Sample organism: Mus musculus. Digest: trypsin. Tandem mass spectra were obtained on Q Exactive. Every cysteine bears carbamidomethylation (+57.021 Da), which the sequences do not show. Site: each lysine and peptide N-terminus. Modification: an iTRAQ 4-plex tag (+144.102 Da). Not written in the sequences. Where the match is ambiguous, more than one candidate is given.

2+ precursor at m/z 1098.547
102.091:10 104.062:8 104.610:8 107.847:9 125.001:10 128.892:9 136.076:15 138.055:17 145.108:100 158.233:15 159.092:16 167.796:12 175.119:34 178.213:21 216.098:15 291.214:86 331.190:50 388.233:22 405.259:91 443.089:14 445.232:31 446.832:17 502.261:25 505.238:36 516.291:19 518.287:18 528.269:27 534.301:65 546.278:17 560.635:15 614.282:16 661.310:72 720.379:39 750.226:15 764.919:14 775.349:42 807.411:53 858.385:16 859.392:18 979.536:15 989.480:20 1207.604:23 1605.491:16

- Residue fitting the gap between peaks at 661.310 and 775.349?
  The residue mass of asparagine (N) is 114.043, which matches the gap of 114.039.

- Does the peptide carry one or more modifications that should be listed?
  Negative.

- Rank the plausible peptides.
  1) WNTDNTLGTEISWENK | 0.99

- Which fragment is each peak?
  - whole tag, 145.108
- y2, 405.259
- y1, 291.214
- b4, 661.310
- y3, 534.301
- y5, 807.411
- b1, 331.190
- b5, 775.349
- y4, 720.379
- b2, 445.232
- b3-H2O, 528.269
- y9, 1207.604
- y2-NH3, 388.233
- b7, 989.480
- y3-H2O, 516.291
- a3, 518.287
- b3, 546.278
- imm(W), 159.092
- b6-H2O, 858.385
- int. NT, 216.098

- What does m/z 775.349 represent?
  The annotation at m/z 775.349 is b5, which stands for the first 5 residues (WNTDN), charge 1+.

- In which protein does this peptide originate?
  Non-selective voltage-gated ion channel VDAC3 (Vdac3, Q60931), residues 75 to 90.